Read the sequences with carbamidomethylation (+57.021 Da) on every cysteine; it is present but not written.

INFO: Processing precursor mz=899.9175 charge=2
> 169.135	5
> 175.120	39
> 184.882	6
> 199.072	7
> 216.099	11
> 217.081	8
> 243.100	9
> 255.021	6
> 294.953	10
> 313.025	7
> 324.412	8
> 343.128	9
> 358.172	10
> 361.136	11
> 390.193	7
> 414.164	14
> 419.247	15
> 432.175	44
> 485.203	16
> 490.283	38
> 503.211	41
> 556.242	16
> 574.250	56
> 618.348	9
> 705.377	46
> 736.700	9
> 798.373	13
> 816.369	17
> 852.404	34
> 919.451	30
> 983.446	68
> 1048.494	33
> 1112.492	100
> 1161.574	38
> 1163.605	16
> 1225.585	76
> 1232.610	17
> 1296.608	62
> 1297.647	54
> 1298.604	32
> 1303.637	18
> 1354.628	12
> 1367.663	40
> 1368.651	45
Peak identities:
175.120  y(1)
419.247  y(3)
490.283  y(4)
618.348  y(5)
705.377  y(6)
852.404  y(7)
983.446  y(8)
1112.492  y(9)
1225.585  y(10)
1296.608  y(11)
1367.663  y(12)
217.081  b(2)
361.136  b(4)
432.175  b(5)
503.211  b(6)
574.250  b(7)
816.369  b(9)
919.451  y(8)-CH4SO
1048.494  y(9)-CH4SO
1161.574  y(10)-CH4SO
1232.610  y(11)-CH4SO
199.072  b(2)-H2O
343.128  b(4)-H2O
414.164  b(5)-H2O
485.203  b(6)-H2O
556.242  b(7)-H2O
798.373  b(9)-H2O
216.099  int SQ
Sequences that fit: {"DTSGAAALEMM(+15.99)SQAMIR": 0.95}
Elemental formula: C71H123N21O27S3
Precursor mass error: +8.1 ppm
Matched intensity: 78%
Source protein: RNA polymerase II-associated factor 1 homolog (PAF1, Q8N7H5)
Taxon: Homo sapiens

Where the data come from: Sample organism: Homo sapiens. The digesting enzyme was trypsin. MS2 fragmentation method: HCD.